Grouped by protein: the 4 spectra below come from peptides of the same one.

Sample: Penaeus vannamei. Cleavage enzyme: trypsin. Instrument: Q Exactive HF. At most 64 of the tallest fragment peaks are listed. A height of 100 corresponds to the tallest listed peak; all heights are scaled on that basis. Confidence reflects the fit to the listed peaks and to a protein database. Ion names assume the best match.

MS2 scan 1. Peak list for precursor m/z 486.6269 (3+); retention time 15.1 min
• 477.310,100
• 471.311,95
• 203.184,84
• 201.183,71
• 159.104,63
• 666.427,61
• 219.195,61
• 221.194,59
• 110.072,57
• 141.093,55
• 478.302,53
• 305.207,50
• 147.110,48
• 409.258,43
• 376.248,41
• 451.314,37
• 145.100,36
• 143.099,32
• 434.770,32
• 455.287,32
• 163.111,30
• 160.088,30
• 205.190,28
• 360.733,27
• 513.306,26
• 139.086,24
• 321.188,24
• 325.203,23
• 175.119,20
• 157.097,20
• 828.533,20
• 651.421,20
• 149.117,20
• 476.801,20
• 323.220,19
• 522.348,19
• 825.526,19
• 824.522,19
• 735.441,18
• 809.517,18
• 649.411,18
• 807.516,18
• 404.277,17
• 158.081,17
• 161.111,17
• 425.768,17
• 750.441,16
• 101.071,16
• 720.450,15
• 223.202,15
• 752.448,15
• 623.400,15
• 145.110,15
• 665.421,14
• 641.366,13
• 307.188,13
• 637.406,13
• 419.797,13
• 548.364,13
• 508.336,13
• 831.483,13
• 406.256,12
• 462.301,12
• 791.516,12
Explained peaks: imm(H) 110.072 | y(5)(2+) 409.258 | b(1) 376.248 | y(1) 451.314 | y(4)(2+) 360.733 | b(2) 513.306 | b(3)(2+) 321.188 | y(2) 522.348 | imm(Q) 101.071 | y(4) 720.450 | y(3) 623.400 | b(3) 641.366
Potential peptides:
1) [+304.2054]-AHQPPTAK[+304.2054] [0.99]

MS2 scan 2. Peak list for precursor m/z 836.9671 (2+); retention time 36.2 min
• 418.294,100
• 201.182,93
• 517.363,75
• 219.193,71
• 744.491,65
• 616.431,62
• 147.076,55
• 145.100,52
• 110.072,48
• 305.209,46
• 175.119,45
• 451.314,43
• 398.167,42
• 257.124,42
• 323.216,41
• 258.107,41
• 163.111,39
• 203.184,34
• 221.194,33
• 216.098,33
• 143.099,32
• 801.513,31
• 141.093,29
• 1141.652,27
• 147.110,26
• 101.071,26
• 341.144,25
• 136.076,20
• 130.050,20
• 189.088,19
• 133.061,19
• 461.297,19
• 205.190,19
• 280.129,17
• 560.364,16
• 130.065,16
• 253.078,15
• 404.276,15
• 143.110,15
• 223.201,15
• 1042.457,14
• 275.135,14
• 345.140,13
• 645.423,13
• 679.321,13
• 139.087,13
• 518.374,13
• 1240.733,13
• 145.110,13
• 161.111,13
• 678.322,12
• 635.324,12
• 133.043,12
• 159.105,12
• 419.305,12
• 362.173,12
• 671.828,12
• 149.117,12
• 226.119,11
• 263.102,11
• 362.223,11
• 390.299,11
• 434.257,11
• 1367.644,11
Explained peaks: b(1) 418.294 | b(2) 517.363 | b(4) 744.491 | b(3) 616.431 | y(1) 147.076 | int(GPQD) 398.167 | y(2)-18 257.124 | y(2)-17 258.107 | b(5) 801.513 | b(8) 1141.652 | imm(Q) 101.071 | int(PQD) 341.144 | y(1)-17 130.050 | y(2) 275.135 | y(3)-17 345.140 | b(9) 1240.733 | y(3) 362.173 | a(1) 390.299
Potential peptides:
1) [+304.2054]-IVVQGPQDVASQQ [0.99]

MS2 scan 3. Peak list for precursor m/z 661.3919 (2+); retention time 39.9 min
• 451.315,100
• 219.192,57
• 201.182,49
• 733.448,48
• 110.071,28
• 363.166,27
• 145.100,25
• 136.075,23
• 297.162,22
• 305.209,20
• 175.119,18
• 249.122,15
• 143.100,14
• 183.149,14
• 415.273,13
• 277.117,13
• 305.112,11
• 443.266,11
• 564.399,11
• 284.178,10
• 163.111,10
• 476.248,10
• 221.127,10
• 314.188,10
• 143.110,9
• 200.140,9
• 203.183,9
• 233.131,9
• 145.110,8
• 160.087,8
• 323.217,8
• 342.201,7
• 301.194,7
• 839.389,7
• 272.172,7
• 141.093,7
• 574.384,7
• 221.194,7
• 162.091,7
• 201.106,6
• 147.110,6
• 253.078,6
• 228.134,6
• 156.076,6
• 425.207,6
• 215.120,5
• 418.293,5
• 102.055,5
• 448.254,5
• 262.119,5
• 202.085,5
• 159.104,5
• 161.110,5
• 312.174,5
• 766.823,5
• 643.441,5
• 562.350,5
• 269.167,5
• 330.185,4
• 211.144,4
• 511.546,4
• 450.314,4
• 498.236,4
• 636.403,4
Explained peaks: y(1) 451.315 | y(4) 733.448 | b(3) 363.166 | tag ion 305.209 | b(2) 249.122 | b(4) 476.248 | a(2) 221.127 | a(4) 448.254 | y(2)-17 562.350
Potential peptides:
1) TFNLLPGQK[+304.2054] [0.99]

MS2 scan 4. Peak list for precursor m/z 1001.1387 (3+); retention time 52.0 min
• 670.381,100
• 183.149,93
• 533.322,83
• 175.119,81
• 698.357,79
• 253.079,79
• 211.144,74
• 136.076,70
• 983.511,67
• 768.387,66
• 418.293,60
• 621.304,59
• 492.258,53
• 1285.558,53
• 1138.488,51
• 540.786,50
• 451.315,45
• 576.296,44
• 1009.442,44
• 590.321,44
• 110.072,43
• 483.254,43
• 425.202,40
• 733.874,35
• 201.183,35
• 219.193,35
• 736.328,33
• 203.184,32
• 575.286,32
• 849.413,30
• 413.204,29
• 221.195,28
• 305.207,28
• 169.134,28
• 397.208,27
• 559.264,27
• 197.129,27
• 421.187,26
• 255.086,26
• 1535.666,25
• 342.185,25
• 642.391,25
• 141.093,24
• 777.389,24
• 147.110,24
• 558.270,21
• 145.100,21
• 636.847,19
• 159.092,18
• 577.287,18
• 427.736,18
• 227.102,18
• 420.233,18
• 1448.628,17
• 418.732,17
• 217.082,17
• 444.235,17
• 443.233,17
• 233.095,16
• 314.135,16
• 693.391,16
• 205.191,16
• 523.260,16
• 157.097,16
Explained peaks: b(3) 670.381 | b(2) 533.322 | y(1) 175.119 | b(10)(2+) 698.357 | imm(Y) 136.076 | b(6) 983.511 | b(12)-18(2+) 768.387 | b(1) 418.293 | y(5) 621.304 | b(6)(2+) 492.258 | y(10) 1285.558 | y(9) 1138.488 | b(7)(2+) 540.786 | y(8) 1009.442 | b(8)(2+) 590.321 | imm(H) 110.072 | b(6)-18(2+) 483.254 | b(11)(2+) 733.874 | y(6) 736.328 | y(7) 849.413 | int(SEPV) 413.204 | int(PV-28) 169.134 | int(PV) 197.129 | y(3) 421.187 | y(12) 1535.666 | a(3) 642.391 | b(12)(2+) 777.389 | b(5)(2+) 427.736 | int(EP) 227.102 | y(11) 1448.628 | b(5)-18(2+) 418.732 | int(SE) 217.082 | int(PSE) 314.135
Potential peptides:
1) [+304.2054]-LDHPSEPVTDASYFEC[+57.0215]LDTVMDR [0.99]

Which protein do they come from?
Talin-1 (C7M84_017128, A0A423SL60).